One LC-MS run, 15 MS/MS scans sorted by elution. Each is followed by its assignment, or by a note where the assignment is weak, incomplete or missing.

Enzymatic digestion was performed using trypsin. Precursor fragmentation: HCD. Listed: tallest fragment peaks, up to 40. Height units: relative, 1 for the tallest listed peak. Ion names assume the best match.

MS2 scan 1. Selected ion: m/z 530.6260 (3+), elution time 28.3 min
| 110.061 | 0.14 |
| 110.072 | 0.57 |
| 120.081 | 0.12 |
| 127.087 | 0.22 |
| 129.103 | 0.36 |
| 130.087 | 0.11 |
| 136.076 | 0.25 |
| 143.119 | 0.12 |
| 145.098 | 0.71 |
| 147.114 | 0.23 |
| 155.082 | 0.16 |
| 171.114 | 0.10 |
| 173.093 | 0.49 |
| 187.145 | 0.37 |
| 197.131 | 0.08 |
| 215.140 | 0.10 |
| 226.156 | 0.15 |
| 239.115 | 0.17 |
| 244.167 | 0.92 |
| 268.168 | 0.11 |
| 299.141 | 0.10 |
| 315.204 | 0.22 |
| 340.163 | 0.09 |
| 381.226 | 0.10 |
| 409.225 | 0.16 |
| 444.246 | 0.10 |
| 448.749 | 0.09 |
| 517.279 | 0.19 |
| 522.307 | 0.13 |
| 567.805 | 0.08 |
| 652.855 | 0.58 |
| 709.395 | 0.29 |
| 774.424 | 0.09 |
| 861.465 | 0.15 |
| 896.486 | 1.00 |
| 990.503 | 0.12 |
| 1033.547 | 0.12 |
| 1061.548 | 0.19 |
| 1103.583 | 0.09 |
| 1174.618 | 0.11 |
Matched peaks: y1 +K (147.114), y2 +P (244.167), y3 +A (315.204), y4 +E (444.246), y8 (896.486), y8^2 (448.749), y10^2 +TH (567.805), y12^2 +GL (652.855), y13^2 +L (709.395), b2 +AT (173.093), b10 (1033.547), b10^2 (517.279), y1-H2O (129.103), y1-NH3 (130.087), y2-H2O (226.156), b2-H2O (155.082), b3-H2O (268.168), a2 (145.098), int LG-CO (143.119), int LG (171.114), int TL-CO (187.145), int TL-H2O (197.131), int TL (215.140), int TH (239.115), int PNQ (340.163), int GLTH (409.225), immonium H (110.072)
Proposed sequence: ATLGLTHPNQIEAPK
Assignment confidence: 0.99
Mods: none; Precursor mass error: -0.7 ppm; Matched intensity: 81%

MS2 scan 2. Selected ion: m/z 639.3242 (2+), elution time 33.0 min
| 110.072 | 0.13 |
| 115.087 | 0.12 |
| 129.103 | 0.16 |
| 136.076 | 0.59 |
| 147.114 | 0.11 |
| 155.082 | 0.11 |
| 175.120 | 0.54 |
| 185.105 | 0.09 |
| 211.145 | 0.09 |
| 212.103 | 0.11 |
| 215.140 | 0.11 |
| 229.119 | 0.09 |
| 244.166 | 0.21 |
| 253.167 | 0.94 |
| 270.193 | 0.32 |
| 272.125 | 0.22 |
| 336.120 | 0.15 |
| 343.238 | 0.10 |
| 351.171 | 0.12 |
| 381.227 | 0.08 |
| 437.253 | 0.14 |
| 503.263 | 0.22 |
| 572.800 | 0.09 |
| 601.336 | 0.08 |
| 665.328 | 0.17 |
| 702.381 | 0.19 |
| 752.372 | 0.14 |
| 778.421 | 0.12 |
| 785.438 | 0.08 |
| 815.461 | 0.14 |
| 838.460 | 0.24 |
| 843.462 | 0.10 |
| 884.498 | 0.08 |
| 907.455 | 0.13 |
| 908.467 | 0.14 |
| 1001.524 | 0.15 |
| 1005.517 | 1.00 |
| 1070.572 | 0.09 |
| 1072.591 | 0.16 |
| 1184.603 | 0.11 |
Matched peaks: y1 +K (147.114), y3 +M(ox)G (351.171), y6 +SQV (665.328), y7 +L (778.421), y8 +E (907.455), b3 +GDV (272.125), y1-H2O (129.103), y6-CH4SO (601.336), y8-CH4SO (843.462)
Proposed sequence: GDVVELSQVM(ox)GK
Assignment confidence: 0.90
Mods: oxidation on M10; Precursor mass error: +0.4 ppm; Matched intensity: 15%

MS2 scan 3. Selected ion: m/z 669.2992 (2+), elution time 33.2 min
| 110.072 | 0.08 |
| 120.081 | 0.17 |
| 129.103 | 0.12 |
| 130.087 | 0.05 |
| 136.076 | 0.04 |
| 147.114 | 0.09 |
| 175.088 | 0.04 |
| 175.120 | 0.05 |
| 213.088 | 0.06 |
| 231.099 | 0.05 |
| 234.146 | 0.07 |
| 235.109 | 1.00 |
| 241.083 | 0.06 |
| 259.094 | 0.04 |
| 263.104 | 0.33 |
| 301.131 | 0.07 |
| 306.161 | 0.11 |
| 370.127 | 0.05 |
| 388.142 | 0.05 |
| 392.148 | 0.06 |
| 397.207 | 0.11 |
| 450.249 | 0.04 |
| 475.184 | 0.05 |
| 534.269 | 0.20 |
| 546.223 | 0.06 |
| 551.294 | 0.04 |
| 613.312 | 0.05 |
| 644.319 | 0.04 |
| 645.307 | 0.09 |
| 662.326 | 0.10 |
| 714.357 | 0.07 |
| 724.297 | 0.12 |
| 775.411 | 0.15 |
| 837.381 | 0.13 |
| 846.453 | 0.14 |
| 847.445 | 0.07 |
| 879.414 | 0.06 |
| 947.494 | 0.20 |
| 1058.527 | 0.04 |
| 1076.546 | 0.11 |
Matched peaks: y1 +R (175.120), y2 +M (306.161), y6 (724.297), y7 +I (837.381), b2 +EE (259.094), b2-H2O (241.083), b3-H2O (370.127), a2 (231.099)
Proposed sequence: EEEIITDSDMR
Assignment confidence: 0.90
Mods: none; Precursor mass error: +1.6 ppm; Matched intensity: 14%
Likely interfering peptide: DFETAIQHYSK [z=2] - y1 (147.114), y2 (234.146), b2 (263.104), b3 (392.148), y3 (397.207), y4 (534.269), y5 (662.326), y6 (775.411), y7 (846.453), y8 (947.494), y9 (1076.546)

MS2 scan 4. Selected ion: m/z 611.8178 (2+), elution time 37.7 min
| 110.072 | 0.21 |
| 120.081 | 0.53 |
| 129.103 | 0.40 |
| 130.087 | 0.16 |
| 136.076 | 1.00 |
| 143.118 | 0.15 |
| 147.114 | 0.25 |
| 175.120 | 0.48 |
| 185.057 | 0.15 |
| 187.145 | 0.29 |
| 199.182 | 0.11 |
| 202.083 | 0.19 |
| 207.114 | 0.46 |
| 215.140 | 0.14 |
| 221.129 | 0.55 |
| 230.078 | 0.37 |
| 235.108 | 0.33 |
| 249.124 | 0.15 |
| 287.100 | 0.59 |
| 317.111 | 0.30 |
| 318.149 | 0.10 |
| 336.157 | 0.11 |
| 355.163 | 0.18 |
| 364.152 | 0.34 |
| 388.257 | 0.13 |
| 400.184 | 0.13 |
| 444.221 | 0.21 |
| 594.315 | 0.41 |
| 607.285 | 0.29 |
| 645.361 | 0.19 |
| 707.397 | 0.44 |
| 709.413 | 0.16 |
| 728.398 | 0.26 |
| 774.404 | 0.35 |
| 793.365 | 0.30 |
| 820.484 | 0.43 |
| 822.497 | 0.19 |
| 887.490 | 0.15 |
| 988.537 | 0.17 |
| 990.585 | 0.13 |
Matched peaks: y1 +K (147.114), y4 +AGI (388.257), y7 +DAA (645.361), y8 +E (774.404), y9 +L (887.490), y10 +T (988.537), b2 +YA (235.108), b3 +T (336.157), y1-H2O (129.103), y1-NH3 (130.087), b3-H2O (318.149), a2 (207.114), immonium Y (136.076)
Proposed sequence: YATLEDAAAGIK
Assignment confidence: 0.99
Mods: none; Precursor mass error: -2.5 ppm; Matched intensity: 33%

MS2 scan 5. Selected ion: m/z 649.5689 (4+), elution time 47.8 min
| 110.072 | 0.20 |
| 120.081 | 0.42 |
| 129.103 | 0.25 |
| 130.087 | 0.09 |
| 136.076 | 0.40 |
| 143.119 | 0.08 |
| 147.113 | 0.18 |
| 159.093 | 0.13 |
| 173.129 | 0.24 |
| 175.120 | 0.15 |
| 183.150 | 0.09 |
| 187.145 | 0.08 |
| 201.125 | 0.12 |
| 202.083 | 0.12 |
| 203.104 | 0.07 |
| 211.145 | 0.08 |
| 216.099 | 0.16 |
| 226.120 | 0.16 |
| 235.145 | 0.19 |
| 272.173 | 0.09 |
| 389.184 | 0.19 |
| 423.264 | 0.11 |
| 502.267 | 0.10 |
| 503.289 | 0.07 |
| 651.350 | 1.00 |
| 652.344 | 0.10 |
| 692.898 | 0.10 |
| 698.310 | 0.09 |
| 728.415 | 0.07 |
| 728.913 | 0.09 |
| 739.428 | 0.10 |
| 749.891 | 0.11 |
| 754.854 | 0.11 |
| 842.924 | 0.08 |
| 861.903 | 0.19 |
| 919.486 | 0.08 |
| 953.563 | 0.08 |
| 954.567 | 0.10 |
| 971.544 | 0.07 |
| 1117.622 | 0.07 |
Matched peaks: y1 +K (147.113), b2 +SQ (216.099), y1-H2O (129.103), y1-NH3 (130.087), immonium H (110.072), immonium F (120.081), immonium W (159.093)
Proposed sequence: SQTVAGFFLVQHAHMWQDHLDK
Assignment confidence: 0.60

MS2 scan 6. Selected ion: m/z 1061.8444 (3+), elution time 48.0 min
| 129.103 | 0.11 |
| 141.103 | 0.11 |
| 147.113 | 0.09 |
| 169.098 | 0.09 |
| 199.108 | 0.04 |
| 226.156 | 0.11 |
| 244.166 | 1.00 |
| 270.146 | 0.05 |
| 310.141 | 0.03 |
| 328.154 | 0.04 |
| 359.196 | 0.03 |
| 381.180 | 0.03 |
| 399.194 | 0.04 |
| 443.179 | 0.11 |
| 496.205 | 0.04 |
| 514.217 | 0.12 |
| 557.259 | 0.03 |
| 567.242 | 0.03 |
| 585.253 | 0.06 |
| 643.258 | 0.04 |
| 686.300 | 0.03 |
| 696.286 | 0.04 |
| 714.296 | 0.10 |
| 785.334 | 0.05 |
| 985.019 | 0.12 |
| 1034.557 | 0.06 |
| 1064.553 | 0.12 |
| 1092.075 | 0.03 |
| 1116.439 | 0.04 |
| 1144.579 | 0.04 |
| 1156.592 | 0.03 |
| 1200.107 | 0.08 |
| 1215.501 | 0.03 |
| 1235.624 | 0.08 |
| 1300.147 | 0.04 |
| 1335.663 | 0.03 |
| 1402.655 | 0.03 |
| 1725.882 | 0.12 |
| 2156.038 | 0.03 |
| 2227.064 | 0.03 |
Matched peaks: y1 +K (147.113), y2 +P (244.166), y3 +D (359.196), y12 (1144.579), y19^2 (985.019), y20^2 +V (1034.557), y21^2 +D (1092.075), y22^2 +E (1156.592), y23^2 +S (1200.107), y24^2 +A (1235.624), y25^2 +E (1300.147), y26^2 +A (1335.663), b2 +AP (169.098), b3 +T (270.146), b5 +ED (514.217), b6 +A (585.253), b7 +E (714.296), b8 +A (785.334), b11 +SED (1116.439), b12 +V (1215.501), y1-H2O (129.103), y2-H2O (226.156), b4-H2O (381.180), b5-H2O (496.205), b6-H2O (567.242), b7-H2O (696.286), a2 (141.103), a6 (557.259), a7 (686.300), int PT (199.108), int PTE-H2O (310.141), int PTE (328.154), int PTED (443.179), int PTEDAE (643.258)
Proposed sequence: APTEDAEASEDVPLLEESRPSGGTLTTADPK
Assignment confidence: 0.99
Mods: none; Precursor mass error: +0.3 ppm; Matched intensity: 89%

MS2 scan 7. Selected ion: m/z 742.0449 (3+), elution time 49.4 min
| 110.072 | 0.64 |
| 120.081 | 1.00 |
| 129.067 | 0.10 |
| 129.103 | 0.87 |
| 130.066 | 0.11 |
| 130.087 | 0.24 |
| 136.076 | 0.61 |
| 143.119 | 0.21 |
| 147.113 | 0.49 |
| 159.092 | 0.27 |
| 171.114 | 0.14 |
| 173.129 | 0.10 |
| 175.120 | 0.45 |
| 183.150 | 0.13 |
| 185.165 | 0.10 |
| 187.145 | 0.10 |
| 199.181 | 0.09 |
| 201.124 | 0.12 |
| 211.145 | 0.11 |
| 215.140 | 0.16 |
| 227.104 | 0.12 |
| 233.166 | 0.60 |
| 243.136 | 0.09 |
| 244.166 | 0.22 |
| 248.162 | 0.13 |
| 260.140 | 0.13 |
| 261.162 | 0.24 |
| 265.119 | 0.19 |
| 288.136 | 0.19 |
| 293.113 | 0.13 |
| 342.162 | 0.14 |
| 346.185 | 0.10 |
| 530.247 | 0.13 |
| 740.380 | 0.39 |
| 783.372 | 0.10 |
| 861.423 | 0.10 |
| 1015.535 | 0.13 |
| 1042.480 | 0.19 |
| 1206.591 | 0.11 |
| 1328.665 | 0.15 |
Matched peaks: y1 +K (147.113), y2 +T (248.162), y9 (1015.535), y12 +PTD (1328.665), y16^2 (861.423), b2 +FI (261.162), y1-H2O (129.103), y1-NH3 (130.087), a2 (233.166), immonium H (110.072), immonium F (120.081)
Proposed sequence: FIIEAANHPTDPEADEILTK
Assignment confidence: 0.90
Mods: none; Precursor mass error: +3.1 ppm; Matched intensity: 48%

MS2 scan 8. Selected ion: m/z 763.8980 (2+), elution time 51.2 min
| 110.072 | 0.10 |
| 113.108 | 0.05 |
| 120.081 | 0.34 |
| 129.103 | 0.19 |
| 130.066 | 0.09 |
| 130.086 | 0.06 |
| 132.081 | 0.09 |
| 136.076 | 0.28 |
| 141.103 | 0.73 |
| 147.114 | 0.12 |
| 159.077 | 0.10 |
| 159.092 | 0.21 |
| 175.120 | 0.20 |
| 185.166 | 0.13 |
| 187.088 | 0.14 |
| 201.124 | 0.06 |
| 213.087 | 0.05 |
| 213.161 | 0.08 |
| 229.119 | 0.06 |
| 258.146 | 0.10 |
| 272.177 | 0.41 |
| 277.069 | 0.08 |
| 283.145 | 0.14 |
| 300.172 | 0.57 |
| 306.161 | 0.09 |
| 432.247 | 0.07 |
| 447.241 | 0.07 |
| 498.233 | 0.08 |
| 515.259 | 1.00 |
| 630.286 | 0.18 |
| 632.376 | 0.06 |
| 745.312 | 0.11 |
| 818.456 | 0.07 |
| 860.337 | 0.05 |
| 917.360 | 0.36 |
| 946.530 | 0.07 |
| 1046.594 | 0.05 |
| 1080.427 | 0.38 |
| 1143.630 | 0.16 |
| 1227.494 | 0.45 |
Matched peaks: y1 +K (147.114), b2 +LV (213.161), y1-H2O (129.103), y1-NH3 (130.086), a2 (185.166), immonium F (120.081), immonium Y (136.076)
Proposed sequence: LVYFSVLSNENNK
Assignment confidence: 0.60
Likely interfering peptide: IWFYGDDDPNER [z=2] - y1 (175.120), b2 (300.172), b3 (447.241), y4 (515.259), y5 (630.286), y6 (745.312), y7 (860.337), y8 (917.360), y9 (1080.427), y10 (1227.494)

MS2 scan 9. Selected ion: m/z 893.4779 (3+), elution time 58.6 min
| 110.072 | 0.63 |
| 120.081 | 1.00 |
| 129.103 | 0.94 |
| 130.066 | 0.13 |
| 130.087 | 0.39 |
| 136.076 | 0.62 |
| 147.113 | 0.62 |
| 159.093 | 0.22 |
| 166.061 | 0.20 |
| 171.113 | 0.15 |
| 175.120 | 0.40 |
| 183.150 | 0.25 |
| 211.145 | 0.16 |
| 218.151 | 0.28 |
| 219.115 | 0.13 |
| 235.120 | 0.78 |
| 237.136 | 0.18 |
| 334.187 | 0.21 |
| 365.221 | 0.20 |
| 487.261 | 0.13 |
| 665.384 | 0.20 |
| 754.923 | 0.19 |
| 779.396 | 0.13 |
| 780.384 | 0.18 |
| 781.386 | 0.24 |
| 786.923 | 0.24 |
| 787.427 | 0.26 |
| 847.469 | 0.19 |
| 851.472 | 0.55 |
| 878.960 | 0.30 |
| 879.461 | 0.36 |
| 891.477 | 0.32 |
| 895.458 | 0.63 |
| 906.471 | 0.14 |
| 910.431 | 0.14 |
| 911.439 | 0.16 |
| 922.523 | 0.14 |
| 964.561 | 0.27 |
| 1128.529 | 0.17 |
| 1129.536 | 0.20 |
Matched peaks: y1 +K (147.113), y2 +A (218.151), y3 +F (365.221), y7 (851.472), y8 +I (964.561), y14^2 (786.923), y16^2 +PS (878.960), b8 (922.523), y1-H2O (129.103), y1-NH3 (130.087), y14-CH4SO^2 (754.923), int PHV (334.187), int PLFE (487.261), int PHVAFL (665.384), immonium H (110.072), immonium F (120.081), y14^2 isotope (787.427), y16^2 isotope (879.461)
Proposed sequence: EKPHVAFLPSPGM(ox)GHIIPLFEFAK
Assignment confidence: 0.90
Mods: oxidation on M13; Precursor mass error: +1.1 ppm; Matched intensity: 55%

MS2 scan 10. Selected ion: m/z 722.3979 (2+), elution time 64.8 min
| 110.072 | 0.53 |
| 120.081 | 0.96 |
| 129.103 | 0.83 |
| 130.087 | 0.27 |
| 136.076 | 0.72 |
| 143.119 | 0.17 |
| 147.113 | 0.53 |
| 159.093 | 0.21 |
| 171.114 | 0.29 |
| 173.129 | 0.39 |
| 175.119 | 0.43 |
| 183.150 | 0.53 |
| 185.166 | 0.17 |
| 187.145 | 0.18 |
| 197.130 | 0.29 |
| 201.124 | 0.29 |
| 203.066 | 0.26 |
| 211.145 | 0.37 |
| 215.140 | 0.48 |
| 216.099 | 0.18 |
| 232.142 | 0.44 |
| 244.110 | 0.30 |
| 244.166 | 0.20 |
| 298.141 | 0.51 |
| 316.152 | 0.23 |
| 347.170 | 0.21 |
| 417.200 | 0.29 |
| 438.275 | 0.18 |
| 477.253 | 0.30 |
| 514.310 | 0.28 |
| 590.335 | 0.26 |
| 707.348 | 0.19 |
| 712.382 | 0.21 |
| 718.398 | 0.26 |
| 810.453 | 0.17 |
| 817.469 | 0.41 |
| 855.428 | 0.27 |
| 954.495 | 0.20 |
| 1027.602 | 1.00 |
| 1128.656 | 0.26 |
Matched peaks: y1 +K (147.113), y5 (477.253), y6 +L (590.335), y7 +Q (718.398), y8 +V (817.469), y10 +PL (1027.602), y10^2 (514.310), y11 +T (1128.656), b2 +DS (203.066), b3 +I (316.152), b4 +T (417.200), y1-H2O (129.103), y1-NH3 (130.087), y2-NH3 (201.124), b3-H2O (298.141), int PLVQ (438.275)
Proposed sequence: DSITPLVQLGAMAK
Assignment confidence: 0.99
Mods: none; Precursor mass error: +0.7 ppm; Matched intensity: 43%

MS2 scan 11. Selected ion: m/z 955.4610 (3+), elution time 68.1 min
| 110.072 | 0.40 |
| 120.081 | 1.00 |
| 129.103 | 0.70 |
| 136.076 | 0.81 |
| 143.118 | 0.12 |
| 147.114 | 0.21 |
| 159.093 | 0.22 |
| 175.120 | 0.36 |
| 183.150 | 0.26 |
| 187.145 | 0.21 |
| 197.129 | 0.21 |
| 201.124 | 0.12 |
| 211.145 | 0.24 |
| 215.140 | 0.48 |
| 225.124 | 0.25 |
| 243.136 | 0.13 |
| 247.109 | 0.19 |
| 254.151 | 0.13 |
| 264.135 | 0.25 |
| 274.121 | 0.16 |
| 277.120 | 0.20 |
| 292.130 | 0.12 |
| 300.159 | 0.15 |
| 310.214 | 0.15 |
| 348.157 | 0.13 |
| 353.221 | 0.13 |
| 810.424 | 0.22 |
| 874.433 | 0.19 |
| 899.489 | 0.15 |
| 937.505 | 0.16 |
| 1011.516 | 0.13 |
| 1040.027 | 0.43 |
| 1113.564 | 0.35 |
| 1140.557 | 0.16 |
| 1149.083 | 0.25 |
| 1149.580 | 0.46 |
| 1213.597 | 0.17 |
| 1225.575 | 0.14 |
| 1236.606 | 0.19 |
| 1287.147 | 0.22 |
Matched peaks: y1 +R (175.120), y7 (899.489), y13^2 (810.424), y17^2 (1011.516), y18^2 +G (1040.027), y19^2 +F (1113.564), y20^2 +A (1149.083), y21^2 +E (1213.597), y22^2 +F (1287.147), b2 +QY (292.130), y20-NH3^2 (1140.557), b2-H2O (274.121), a2 (264.135), int VT (201.124), int FE (277.120), int FEA (348.157), immonium F (120.081), immonium Y (136.076), y20^2 isotope (1149.580)
Proposed sequence: QYFEAFGSVTDVVIMYDQQTNRPR
Assignment confidence: 0.90
Mods: none; Precursor mass error: +0.4 ppm; Matched intensity: 54%

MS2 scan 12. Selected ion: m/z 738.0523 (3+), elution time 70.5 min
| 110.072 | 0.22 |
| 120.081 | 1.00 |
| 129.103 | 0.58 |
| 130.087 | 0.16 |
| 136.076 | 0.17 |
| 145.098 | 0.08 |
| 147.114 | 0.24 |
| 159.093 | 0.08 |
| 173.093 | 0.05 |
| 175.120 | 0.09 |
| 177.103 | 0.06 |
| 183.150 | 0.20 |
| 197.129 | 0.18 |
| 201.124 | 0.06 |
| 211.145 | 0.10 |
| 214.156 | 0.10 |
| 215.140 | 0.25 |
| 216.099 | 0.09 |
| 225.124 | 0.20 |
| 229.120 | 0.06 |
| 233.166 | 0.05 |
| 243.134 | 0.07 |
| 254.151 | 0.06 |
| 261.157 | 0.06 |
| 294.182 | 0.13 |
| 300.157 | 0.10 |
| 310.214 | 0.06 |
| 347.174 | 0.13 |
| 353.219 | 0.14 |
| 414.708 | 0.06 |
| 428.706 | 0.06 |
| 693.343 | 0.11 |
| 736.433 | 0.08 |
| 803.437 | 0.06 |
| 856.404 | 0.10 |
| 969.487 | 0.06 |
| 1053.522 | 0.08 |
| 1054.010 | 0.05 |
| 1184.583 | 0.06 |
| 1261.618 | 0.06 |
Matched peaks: y1 +K (147.114), y2 +N (261.157), y8 (803.437), y1-H2O (129.103), y1-NH3 (130.087), b2-NH3 (225.124), a2 (214.156), int DLA (300.157), immonium H (110.072), immonium F (120.081)
Proposed sequence: QLLDLDDLAFHQGGLLMANK
Assignment confidence: 0.60

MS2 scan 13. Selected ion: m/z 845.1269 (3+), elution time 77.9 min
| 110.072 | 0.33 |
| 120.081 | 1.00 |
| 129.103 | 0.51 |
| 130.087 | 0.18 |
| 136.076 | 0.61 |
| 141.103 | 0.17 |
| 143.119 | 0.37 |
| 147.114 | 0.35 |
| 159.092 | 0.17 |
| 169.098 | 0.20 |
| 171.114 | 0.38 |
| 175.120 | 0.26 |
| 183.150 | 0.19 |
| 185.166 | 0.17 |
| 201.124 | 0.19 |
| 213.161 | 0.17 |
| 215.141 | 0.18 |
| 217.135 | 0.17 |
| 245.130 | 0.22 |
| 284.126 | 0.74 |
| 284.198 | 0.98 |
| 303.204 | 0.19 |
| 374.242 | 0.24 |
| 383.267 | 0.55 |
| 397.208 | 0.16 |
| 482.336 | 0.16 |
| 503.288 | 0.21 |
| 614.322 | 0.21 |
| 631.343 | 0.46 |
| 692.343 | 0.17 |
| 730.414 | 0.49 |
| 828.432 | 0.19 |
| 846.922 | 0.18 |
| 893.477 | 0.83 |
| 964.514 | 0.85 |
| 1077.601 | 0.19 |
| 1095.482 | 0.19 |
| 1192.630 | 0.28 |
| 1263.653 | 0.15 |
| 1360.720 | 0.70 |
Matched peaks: y1 +K (147.114), y3 +GV (303.204), y4 +A (374.242), y5 +E (503.288), y6 +Q (631.343), y7 +V (730.414), y8 +Y (893.477), y9 +A (964.514), y10 +I (1077.601), y11 +D (1192.630), y12 +A (1263.653), y13 +P (1360.720), b2 +GI (171.114), b3 +I (284.198), b4 +V (383.267), b5 +V (482.336), y1-H2O (129.103), y1-NH3 (130.087), y6-NH3 (614.322), a2 (143.119), int PA-CO (141.103), int PA (169.098), int IV-CO (185.166), int IV (213.161), int PAD (284.126), int PADI (397.208), immonium F (120.081), immonium Y (136.076)
Proposed sequence: GIIVVGESGLFTPADIAYVQEAGVK
Assignment confidence: 0.99
Mods: none; Precursor mass error: +4.5 ppm; Matched intensity: 82%

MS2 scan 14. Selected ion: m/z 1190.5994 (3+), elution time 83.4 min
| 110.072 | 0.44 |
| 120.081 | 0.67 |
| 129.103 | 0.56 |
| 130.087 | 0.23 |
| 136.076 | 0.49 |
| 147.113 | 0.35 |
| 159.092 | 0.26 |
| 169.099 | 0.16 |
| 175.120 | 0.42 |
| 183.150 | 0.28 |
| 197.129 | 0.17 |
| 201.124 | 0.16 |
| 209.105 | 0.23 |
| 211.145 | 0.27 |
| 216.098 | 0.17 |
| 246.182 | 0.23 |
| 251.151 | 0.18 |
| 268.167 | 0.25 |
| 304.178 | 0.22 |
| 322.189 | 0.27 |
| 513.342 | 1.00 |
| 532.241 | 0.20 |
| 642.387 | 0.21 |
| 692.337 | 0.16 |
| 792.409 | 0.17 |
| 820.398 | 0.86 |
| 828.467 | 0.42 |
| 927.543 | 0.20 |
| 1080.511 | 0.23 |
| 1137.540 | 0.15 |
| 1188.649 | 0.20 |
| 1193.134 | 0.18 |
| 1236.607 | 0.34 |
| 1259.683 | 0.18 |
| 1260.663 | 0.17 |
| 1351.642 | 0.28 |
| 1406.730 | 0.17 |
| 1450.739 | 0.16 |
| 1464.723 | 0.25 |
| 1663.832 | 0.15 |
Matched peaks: y1 +K (147.113), y2 +V (246.182), y5 +PAV (513.342), y6 +E (642.387), y7 +W (828.467), y8 +V (927.543), y10 +NF (1188.649), y11 +A (1259.683), b2 +HA (209.105), b3 +L (322.189), b7 (692.337), b9 +GA (820.398), b11 +PY (1080.511), b12 +G (1137.540), b13 +V (1236.607), b14 +D (1351.642), b15 +I (1464.723), y1-H2O (129.103), y1-NH3 (130.087), b3-H2O (304.178), a9 (792.409), int AP (169.099), int LP-CO (183.150), int LP (211.145), int NT (216.098), int PAV (268.167), int PYGVD (532.241), immonium H (110.072), immonium F (120.081), immonium Y (136.076), immonium W (159.092)
Proposed sequence: HALPSGEGAPYGVDINTGGIADAFANFVWEPAVVK
Assignment confidence: 0.99
Mods: none; Precursor mass error: +3.8 ppm; Matched intensity: 85%

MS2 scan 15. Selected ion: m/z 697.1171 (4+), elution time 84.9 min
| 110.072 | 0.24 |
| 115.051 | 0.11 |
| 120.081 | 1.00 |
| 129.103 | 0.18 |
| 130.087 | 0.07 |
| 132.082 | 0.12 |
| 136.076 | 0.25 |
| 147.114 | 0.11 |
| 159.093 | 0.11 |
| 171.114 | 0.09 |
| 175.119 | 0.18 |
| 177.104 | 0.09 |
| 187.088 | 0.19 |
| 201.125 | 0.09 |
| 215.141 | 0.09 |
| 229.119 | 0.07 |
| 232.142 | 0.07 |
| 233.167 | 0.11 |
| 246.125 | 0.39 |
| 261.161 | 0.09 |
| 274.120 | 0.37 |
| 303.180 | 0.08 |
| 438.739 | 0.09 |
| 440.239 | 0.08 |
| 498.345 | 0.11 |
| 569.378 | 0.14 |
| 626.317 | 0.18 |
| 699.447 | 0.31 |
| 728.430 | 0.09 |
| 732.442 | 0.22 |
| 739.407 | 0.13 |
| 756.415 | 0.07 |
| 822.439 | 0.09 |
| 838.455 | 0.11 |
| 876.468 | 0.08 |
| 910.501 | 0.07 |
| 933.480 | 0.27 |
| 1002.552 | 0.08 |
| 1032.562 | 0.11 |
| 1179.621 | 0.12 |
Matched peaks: y1 +R (175.119), y2 +G (232.142), y3 +A (303.180), y4 +H (440.239), y5 +W (626.317), y6 +L (739.407), y7 +H (876.468), y7^2 (438.739), y8 +G (933.480), y9 +V (1032.562), y10 +F (1179.621), y14^2 (822.439), b2 +SW (274.120), a2 (246.125), int LG (171.114), int FL-CO (233.167), int FL (261.161), immonium H (110.072), immonium F (120.081), immonium W (159.093)
Proposed sequence: SWLATSHFVLGFFLFVGHLWHAGR
Assignment confidence: 0.99
Mods: none; Precursor mass error: -1.7 ppm; Matched intensity: 60%